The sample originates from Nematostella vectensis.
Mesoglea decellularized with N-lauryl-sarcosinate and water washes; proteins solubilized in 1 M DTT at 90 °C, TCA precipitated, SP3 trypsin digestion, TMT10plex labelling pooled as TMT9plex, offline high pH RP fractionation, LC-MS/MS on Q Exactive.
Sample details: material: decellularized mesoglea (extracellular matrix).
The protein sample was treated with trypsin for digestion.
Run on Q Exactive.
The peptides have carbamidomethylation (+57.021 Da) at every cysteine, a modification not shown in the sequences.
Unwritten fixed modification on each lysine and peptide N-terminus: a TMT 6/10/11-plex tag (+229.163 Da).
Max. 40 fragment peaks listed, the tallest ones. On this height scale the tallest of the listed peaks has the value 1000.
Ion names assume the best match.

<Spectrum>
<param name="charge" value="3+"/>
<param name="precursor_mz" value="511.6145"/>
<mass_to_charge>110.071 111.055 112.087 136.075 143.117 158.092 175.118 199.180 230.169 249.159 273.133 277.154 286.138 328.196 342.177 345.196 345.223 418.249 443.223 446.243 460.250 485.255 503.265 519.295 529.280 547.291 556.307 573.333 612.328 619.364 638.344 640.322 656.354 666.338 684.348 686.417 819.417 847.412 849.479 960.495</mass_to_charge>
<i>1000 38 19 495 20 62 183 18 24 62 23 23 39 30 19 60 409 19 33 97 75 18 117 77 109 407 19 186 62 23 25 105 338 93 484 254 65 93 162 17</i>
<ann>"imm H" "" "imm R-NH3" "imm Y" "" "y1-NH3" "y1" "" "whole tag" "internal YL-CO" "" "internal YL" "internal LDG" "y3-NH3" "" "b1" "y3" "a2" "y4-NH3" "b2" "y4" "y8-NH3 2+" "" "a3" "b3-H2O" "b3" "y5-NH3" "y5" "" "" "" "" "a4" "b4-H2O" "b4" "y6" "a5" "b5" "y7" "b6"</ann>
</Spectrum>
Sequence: DTTHYLLDGLR
Confidence: very strong
Runners-up: n/a
PTMs: only the fixed ones; Molecular formula: C65[13C]4H110N17[15N]O21; Calculated mass: 1531.8197 Da; Error: +1.3 ppm; Explained intensity: 92%; Residues the ladder does not order: G9-L10